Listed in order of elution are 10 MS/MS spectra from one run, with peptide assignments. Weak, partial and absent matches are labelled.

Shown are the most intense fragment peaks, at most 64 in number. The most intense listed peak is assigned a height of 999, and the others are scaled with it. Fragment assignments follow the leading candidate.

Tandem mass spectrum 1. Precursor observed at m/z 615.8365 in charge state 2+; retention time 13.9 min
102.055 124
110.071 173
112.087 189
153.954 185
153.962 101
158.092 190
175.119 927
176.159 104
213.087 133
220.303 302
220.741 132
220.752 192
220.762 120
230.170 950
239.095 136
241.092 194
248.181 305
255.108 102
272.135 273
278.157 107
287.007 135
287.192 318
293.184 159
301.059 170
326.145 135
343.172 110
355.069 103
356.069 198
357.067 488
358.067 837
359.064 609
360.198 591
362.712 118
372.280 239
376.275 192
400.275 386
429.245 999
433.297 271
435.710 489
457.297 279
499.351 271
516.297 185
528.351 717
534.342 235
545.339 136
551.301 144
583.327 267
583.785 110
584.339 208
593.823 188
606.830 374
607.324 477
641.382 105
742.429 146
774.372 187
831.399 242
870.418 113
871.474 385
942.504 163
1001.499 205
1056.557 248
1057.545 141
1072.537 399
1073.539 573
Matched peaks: imm(E) = 102.055 | imm(R-NH3) = 112.087 | y1-NH3 = 158.092 | y1 = 175.119 | cleaved tag = 230.170 | y2-NH3 = 272.135 | b1 = 287.192 | y3-NH3 = 343.172 | y3 = 360.198 | a2 = 372.280 | b2 = 400.275 | b3 = 457.297 | precursor-H2O^2+ = 606.830 | precursor-NH3^2+ = 607.324 | b5 = 641.382 | b6 = 742.429 | y7 = 774.372 | y8 = 831.399 | b7 = 871.474 | b8 = 942.504 | b9 = 1056.557
Candidate peptides:
1) [+229.1629]-GLGPSTEANR - almost certain, 99%
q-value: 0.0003
Source protein: 1,4-dihydroxy-6-naphtoate synthase (mqnD, A0ABX6NHB3)
Protein positions: 126-135

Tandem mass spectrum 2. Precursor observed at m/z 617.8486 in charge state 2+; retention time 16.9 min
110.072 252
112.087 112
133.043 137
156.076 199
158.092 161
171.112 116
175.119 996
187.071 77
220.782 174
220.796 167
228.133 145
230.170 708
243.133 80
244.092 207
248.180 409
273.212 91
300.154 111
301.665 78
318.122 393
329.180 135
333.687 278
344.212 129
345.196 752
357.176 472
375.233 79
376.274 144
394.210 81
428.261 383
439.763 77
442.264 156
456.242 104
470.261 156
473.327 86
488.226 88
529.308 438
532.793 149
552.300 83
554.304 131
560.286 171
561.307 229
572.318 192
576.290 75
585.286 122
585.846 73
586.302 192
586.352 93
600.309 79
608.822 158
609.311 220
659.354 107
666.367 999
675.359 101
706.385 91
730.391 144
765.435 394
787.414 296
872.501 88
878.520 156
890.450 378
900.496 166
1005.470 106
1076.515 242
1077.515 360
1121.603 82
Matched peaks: imm(H) = 110.072 | imm(R-NH3) = 112.087 | y1-NH3 = 158.092 | b2 = 171.112 | y1 = 175.119 | int GE = 187.071 | b3 = 228.133 | int EL = 243.133 | int GGE = 244.092 | int GEL = 300.154 | a4 = 329.180 | y6^2+ = 333.687 | b4 = 357.176 | y4 = 428.261 | y8^2+ = 439.763 | a5 = 442.264 | b5 = 470.261 | y5 = 529.308 | y10^2+ = 532.793 | y11-H2O^2+ = 552.300 | y11^2+ = 561.307 | y6 = 666.367 | b7 = 706.385 | y7 = 765.435 | y8 = 878.520 | y11 = 1121.603
Candidate peptides:
1) LGGELVHTGPVR - almost certain, 99%
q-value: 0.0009

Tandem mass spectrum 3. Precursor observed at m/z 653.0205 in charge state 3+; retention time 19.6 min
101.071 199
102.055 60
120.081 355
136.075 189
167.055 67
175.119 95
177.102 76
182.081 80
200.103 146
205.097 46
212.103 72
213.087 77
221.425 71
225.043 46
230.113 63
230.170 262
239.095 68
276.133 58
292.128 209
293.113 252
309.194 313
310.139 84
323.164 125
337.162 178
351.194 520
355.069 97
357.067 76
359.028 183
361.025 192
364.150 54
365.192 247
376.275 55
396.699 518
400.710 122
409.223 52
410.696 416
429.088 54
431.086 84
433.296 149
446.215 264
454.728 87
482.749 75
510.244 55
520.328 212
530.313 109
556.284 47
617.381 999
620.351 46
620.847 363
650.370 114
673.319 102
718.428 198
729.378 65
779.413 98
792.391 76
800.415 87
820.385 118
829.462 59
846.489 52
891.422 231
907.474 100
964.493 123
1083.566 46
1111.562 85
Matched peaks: imm(Q) = 101.071 | imm(E) = 102.055 | imm(F) = 120.081 | imm(Y) = 136.075 | cleaved tag = 230.170 | y4^2+ = 309.194 | y1 = 376.275 | y2 = 433.296 | b6^2+ = 482.749 | y3 = 520.328 | b7^2+ = 556.284 | y4 = 617.381 | b3 = 650.370 | y5 = 718.428 | b4 = 779.413 | y6-NH3 = 829.462 | y6 = 846.489 | b5 = 907.474 | b6 = 964.493 | a7 = 1083.566 | b7 = 1111.562
Candidate peptides:
1) K[+229.1629]YEEQGFQTPSGK[+229.1629] - highly likely, 95%
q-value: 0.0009
Source protein: Dehydrogenase (E8L03_11100, A0ABX6NL14)
Protein positions: 525-537

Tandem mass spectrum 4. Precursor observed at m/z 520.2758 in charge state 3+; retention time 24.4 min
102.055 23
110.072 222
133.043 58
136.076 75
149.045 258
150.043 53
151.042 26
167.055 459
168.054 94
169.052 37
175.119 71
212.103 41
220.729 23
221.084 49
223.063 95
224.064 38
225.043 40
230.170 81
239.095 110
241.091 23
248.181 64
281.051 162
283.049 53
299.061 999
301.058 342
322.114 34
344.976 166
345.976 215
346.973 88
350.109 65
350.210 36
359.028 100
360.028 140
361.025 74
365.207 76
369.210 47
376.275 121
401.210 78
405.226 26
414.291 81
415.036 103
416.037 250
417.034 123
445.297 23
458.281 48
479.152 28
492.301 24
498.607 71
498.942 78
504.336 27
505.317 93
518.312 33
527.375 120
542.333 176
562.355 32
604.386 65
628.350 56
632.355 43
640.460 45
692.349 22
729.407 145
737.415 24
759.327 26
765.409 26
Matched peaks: imm(H) = 110.072 | y1 = 175.119 | cleaved tag = 230.170 | y6^2+ = 365.207 | y3 = 405.226 | b2 = 458.281 | precursor-CH4SO^3+ = 498.607 | precursor-CH4SO^3+ iso1 = 498.942 | y4 = 518.312 | b4-CH4SO = 628.350 | y5 = 632.355 | b4 = 692.349 | y6 = 729.407 | b5-CH4SO = 765.409
Candidate peptides:
1) [+229.1629]-IDM[+15.9949]SHPNIVMR selected as M+1 - highly likely, 85%
2) anything else - less likely, 15%
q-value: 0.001
Source protein: Glutamine--tRNA ligase (glnS, A0ABX6NML9)
Protein positions: 181-191

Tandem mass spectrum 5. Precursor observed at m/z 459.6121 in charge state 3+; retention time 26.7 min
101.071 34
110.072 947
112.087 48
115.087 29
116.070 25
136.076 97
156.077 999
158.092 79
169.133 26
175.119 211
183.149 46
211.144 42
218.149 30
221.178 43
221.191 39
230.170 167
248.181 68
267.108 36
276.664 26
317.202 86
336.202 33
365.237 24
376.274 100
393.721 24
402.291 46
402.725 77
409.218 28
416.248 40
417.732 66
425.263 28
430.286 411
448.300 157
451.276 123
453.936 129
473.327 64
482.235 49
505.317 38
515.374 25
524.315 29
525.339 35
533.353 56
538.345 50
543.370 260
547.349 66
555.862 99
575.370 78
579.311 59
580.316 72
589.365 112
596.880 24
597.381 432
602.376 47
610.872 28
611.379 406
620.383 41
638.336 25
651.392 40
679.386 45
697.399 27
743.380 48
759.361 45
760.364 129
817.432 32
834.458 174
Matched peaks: imm(Q) = 101.071 | imm(H) = 110.072 | imm(R-NH3) = 112.087 | y1 = 156.077 | int IP-CO = 183.149 | int IP = 211.144 | cleaved tag = 230.170 | y2-NH3 = 267.108 | b1 = 317.202 | a2 = 402.291 | y7-NH3^2+ = 409.218 | y7^2+ = 417.732 | b2 = 430.286 | b6^2+ = 448.300 | precursor-NH3^3+ = 453.936 | y4 = 482.235 | a3 = 515.374 | b8-H2O^2+ = 538.345 | b3 = 543.370 | b8^2+ = 547.349 | b9-H2O^2+ = 602.376 | b9^2+ = 611.379 | y5 = 638.336 | int PVRPTQ = 679.386 | y7-NH3 = 817.432 | y7 = 834.458
Candidate peptides:
1) [+229.1629]-SLIPVRPTQH - almost certain, 99%
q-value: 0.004
Source protein: succinate dehydrogenase (DQK91_19490, A0A6P1ZEP4)
Protein positions: 360-369

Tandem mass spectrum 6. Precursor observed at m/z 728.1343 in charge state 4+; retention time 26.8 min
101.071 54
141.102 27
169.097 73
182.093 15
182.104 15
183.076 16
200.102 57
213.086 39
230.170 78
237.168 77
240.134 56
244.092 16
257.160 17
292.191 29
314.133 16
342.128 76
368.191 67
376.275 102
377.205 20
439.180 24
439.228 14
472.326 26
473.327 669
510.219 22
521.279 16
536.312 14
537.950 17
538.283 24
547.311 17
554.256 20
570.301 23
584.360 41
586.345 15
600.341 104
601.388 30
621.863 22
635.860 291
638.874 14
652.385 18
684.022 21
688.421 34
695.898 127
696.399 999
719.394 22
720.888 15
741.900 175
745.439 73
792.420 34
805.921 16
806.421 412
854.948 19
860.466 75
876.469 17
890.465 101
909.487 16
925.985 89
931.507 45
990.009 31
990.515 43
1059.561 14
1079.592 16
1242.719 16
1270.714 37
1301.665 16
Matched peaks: imm(Q) = 101.071 | int AP-CO = 141.102 | int AP = 169.097 | int QA = 200.102 | int PD = 213.086 | cleaved tag = 230.170 | y2^2+ = 237.168 | int PAA = 240.134 | int ADG = 244.092 | int PDE = 342.128 | int PAAQ = 368.191 | y1 = 376.275 | int PDEP = 439.180 | int PAAQA = 439.228 | y2 = 473.327 | int PDEPA = 510.219 | y8-H2O^2+ = 521.279 | b8^2+ = 536.312 | int PAAQAD = 554.256 | y3-NH3 = 584.360 | b9^2+ = 600.341 | y3 = 601.388 | b10^2+ = 635.860 | y4 = 688.421 | b12^2+ = 741.900 | y5 = 745.439 | b13^2+ = 806.421 | b14^2+ = 854.948 | y6 = 860.466 | b15^2+ = 890.465 | b16^2+ = 925.985 | y7 = 931.507 | b17^2+ = 990.009 | b17^2+ iso1 = 990.515 | y8 = 1059.561 | a10 = 1242.719 | b10 = 1270.714
Candidate peptides:
1) [+229.1629]-LRPGMTVSQAPDEPAAQADGSQPK[+229.1629] - almost certain, 99%
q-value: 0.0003

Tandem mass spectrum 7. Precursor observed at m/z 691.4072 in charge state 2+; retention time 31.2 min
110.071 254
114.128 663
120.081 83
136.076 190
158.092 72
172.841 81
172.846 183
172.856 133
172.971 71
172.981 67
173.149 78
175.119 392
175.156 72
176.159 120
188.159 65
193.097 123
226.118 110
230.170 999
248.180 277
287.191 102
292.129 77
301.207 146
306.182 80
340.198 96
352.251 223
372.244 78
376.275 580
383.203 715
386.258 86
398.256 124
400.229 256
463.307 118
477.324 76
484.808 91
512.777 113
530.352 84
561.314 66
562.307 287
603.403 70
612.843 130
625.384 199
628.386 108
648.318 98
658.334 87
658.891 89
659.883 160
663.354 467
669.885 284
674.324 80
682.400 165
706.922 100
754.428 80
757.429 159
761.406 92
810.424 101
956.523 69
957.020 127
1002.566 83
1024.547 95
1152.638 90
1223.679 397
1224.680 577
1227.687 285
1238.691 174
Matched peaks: cleaved tag = 230.170 | b1 = 287.191 | y1 = 376.275 | b2 = 386.258 | y3 = 603.403 | b4 = 628.386 | precursor-H2O^2+ = 682.400 | y4 = 754.428 | b5-H2O = 761.406
Candidate peptides:
1) [+229.1629]-GVLEEVQK[+229.1629] with a sodium ion in place of a proton (+21.982 Da) (unlocalised) - about even, 40%
2) anything else - about even, 60%

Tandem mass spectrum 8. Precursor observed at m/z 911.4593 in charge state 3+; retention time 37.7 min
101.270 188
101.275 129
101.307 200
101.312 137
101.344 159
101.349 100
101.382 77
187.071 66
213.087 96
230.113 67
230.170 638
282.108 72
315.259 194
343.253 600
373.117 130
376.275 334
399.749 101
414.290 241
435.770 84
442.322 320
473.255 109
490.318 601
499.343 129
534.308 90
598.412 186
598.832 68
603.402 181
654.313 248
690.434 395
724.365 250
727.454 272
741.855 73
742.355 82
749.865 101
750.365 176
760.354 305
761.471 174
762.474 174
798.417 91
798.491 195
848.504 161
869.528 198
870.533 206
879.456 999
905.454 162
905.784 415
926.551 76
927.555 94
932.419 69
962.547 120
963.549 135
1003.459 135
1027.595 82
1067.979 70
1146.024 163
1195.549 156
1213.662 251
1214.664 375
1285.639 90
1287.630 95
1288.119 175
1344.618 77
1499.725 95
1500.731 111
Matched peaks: int GE = 187.071 | int AGT = 230.113 | cleaved tag = 230.170 | a1 = 315.259 | b1 = 343.253 | y1 = 376.275 | b2 = 442.322 | y2 = 490.318 | b3 = 499.343 | b4 = 598.412 | y3 = 603.402 | y4 = 690.434 | b5 = 727.454 | y11^2+ = 760.354 | y5 = 761.471 | b6 = 798.491 | y6 = 848.504 | b7 = 869.528 | b7 iso1 = 870.533 | precursor-H2O^3+ = 905.454 | precursor-NH3^3+ = 905.784 | b8 = 926.551 | y15^2+ = 932.419 | y7 = 962.547 | y7 iso1 = 963.549 | y17^2+ = 1003.459 | b9 = 1027.595 | y18^2+ = 1067.979 | y20^2+ = 1146.024 | y21^2+ = 1195.549 | b11 = 1213.662 | b11 iso1 = 1214.664 | y9 = 1285.639
Candidate peptides:
1) [+229.1629]-LVGVEAAGTGEPDC[+57.0215]YNSASINK[+229.1629], carrying a sodium ion in place of a proton (+21.982 Da) at an undetermined site - highly likely, 90%
Source protein: Tryptophan synthase beta chain (trpB, A0ABX6NHZ3)
Protein positions: 257-278

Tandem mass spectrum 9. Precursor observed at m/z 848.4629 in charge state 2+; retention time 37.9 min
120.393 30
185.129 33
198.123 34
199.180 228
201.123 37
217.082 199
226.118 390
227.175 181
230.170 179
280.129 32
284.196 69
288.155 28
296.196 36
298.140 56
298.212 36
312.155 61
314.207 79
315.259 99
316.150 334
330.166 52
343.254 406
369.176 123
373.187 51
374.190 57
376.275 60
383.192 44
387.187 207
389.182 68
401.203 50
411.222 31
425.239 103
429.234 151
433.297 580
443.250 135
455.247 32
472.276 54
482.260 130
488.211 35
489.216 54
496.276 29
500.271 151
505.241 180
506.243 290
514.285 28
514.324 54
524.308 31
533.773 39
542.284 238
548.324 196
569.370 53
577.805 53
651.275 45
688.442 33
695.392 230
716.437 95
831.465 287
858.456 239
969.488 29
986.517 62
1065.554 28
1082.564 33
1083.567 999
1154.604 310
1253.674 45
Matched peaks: int PQ-CO = 198.123 | a2 = 199.180 | int IS = 201.123 | int SE = 217.082 | int PQ = 226.118 | b2 = 227.175 | cleaved tag = 230.170 | b3-H2O = 296.196 | int SEV-H2O = 298.140 | int ISE-H2O = 312.155 | b3 = 314.207 | int SEV = 316.150 | int ISE = 330.166 | y1 = 376.275 | int SEVA = 387.187 | int PQY = 389.182 | b4-H2O = 425.239 | int ISEV = 429.234 | y2 = 433.297 | b4 = 443.250 | b5-H2O = 524.308 | y7-NH3^2+ = 533.773 | y7^2+ = 542.284 | y3 = 548.324 | y8^2+ = 577.805 | int PQYFD = 651.275 | y4 = 695.392 | y5 = 858.456 | y6-NH3 = 969.488 | y6 = 986.517 | y7-H2O = 1065.554 | y7 = 1083.567 | y8 = 1154.604 | y9 = 1253.674
Candidate peptides:
1) LISEVAPQYFDGK[+229.1629] - almost certain, 99%
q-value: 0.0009
Source protein: Tripartite tricarboxylate transporter substrate binding protein (DQK91_02585, A0A6P1ZQS4)
Protein positions: 50-62

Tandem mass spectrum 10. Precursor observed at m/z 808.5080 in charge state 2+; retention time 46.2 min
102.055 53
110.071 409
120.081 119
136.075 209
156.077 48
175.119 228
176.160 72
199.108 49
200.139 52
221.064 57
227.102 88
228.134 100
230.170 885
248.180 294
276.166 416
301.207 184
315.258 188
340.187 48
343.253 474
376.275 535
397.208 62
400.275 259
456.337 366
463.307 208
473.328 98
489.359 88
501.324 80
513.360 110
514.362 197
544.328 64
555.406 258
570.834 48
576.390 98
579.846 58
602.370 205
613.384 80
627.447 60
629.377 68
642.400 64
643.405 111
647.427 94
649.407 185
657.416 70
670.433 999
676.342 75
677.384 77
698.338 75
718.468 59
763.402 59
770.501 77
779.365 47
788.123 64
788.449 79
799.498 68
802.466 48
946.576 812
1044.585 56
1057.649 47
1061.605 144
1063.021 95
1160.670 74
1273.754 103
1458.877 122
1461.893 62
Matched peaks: cleaved tag = 230.170 | a1 = 315.258 | b1 = 343.253 | y1 = 376.275 | b2 = 456.337 | y2 = 463.307 | b3 = 555.406 | y4 = 649.407 | b4 = 670.433 | precursor-H2O^2+ = 799.498 | y7 = 946.576 | y8-NH3 = 1044.585 | y8 = 1061.605 | y9 = 1160.670 | y10 = 1273.754
Candidate peptides:
1) [+229.1629]-ILVDPSISVSK[+229.1629] - almost certain, 99%
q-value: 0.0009

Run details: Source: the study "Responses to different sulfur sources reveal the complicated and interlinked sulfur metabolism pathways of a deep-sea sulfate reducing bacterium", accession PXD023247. The analysed material came from Oceanidesulfovibrio marinus. The protease used was trypsin. MS instrument: Q Exactive Plus | fragmentation: HCD.